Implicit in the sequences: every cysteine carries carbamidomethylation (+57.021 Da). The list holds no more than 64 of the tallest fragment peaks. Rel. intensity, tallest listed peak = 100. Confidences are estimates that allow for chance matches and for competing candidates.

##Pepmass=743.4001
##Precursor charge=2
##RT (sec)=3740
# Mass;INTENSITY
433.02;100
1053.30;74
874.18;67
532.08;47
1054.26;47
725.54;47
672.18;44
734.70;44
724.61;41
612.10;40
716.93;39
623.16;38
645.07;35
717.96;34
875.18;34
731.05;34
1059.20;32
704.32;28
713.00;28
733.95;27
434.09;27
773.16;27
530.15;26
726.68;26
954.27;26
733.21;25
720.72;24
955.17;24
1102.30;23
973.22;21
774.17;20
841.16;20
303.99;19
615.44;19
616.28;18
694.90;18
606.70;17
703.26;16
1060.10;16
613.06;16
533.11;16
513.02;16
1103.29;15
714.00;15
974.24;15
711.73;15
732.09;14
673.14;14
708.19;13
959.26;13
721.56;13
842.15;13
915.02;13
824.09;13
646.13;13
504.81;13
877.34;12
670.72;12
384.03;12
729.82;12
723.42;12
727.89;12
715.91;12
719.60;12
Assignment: AALQEVTQLVEER
Confidence in the match: 0.99
Molecular formula: C63H108N18O23; Calculated monoisotopic mass: 1484.7835 Da; Precursor mass error: +1.5 ppm; Share of listed intensity explained: 47%; Bonds covered: 9 of 12; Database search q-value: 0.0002
Matched peaks:
303.99 y2
384.03 b4
433.02 y3
434.09 y3 iso1
513.02 b5
532.08 y4
533.11 y4 iso1
612.10 b6
613.06 b6 iso1
645.07 y5
646.13 y5 iso1
672.18 y11^2
773.16 y6
841.16 b8
842.15 b8 iso1
874.18 y7
875.18 y7 iso1
954.27 b9
973.22 y8
974.24 y8 iso1
1053.30 b10
1054.26 b10 iso1
1102.30 y9
1103.29 y9 iso1

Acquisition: The sample was digested using trypsin. Tandem mass spectra were obtained by CID. Expect fragment mass errors of up to 0.5 m/z.